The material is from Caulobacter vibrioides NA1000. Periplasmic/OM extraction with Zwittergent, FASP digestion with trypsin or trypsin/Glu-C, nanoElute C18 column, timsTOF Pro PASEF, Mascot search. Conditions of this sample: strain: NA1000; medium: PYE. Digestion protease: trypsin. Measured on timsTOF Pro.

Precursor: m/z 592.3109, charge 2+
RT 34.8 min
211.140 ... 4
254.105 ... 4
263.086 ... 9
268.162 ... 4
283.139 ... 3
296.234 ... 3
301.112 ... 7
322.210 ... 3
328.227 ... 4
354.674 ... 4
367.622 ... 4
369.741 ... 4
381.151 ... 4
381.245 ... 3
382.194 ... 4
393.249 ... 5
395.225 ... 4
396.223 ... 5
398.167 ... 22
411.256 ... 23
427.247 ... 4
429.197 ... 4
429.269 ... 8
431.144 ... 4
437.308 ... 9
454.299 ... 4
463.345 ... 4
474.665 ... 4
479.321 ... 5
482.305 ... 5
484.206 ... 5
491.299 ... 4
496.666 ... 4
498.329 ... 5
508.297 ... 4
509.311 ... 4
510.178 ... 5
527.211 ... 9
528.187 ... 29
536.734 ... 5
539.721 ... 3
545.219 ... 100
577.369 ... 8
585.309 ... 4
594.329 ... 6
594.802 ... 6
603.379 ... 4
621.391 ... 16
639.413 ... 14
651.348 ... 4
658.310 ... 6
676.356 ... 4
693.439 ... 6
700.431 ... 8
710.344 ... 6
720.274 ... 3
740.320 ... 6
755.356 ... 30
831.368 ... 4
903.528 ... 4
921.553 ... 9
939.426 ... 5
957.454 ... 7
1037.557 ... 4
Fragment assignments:
  263.086 y2 +DE
  545.219 y5 +PGQ
  658.310 y6 +L
  755.356 y7 +P
  957.454 y9 +TT
  328.227 b3 +LLT
  429.269 b4 +T
  639.413 b6 +PL
  921.553 b9 +PGQ
  431.144 y4-NH3
  527.211 y5-H2O
  528.187 y5-NH3
  939.426 y9-H2O
  411.256 b4-H2O
  621.391 b6-H2O
  903.528 b9-H2O
  283.139 int. PGQ
  396.223 int. LPGQ
  398.167 int. PGQD
Match: LLTTPLPGQDE (confidence 0.99)
Modifications: none
Theoretical neutral mass: 1182.6132 Da
Bond coverage: 6 of 10
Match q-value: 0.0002
From protein: Biotin synthase (bioB, B8H640)
Position in protein: 300-310
Species: Caulobacter vibrioides
Termini: one end was not made by the enzyme
Residues whose order the peaks leave open: P7-Q9, D10-E11